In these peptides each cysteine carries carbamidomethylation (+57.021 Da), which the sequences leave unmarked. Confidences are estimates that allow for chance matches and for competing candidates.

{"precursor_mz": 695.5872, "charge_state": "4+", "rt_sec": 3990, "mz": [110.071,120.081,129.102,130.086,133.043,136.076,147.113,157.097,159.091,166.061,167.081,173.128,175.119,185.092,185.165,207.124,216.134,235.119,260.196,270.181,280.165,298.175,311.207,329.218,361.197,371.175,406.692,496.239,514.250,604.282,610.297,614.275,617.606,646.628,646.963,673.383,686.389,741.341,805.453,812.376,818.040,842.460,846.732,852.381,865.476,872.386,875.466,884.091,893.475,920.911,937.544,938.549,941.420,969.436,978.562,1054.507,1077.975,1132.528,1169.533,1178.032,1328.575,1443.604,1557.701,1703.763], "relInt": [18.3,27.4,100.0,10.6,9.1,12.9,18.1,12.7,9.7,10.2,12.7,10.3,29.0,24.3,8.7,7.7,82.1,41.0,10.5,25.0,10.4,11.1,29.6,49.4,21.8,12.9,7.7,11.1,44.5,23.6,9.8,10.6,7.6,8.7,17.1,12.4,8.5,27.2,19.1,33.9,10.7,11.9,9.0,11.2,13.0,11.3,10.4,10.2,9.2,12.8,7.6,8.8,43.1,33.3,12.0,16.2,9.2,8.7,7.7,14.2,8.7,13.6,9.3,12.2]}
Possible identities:
* SKIPSITDPHFIDNCIEAHNEWR | very strong
Modifications: only the fixed ones; Monoisotopic mass: 2778.3184 Da; Share of listed intensity explained: 64%; Protein: GLIPR1-like protein 1 (GLIPR1L1, Q6UWM5); Residues: 23-45; Protein's organism: Homo sapiens; Neutral mass: 2778.320 Da; Order not shown by the fragments: S1-K2, P4-D8, F11-I12, N14-C15, N20-E21
Peak annotations: 110.071 Imm-H; 120.081 Imm-F; 133.043 Imm-C(cam); 157.097 internal PS-CO; 159.091 Imm-W; 167.081 internal PS-H2O; 175.119 y1; 185.092 internal PS; 207.124 internal PH-CO; 216.134 b2; 235.119 internal PH; 280.165 internal IPS-H2O; 298.175 internal IPS; 311.207 b3-H2O; 329.218 b3; 361.197 y2; 371.175 y5++; 406.692 y6++; 514.250 internal PSITD; 604.282 y4; 610.297 internal PHFID; 614.275 y14+++; 646.628 y15+++; 646.963 y15+++ isotope; 741.341 y5; 812.376 y6; 842.460 b8; 852.381 y13++; 920.911 y14++; 941.420 y7; 969.436 y15++; 1054.507 y8; 1328.575 y10; 1443.604 y11; 1703.763 y13

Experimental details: The sample was prepared from Homo sapiens. Sample details: clinical group: histologically normal; time: adult; material: ovary; extract: SDS-PAGE gel protein fractionation; method: gel fractionation, LTQ Orbitrap Elite; fraction: 21. For these spectra the fragmentation method was HCD.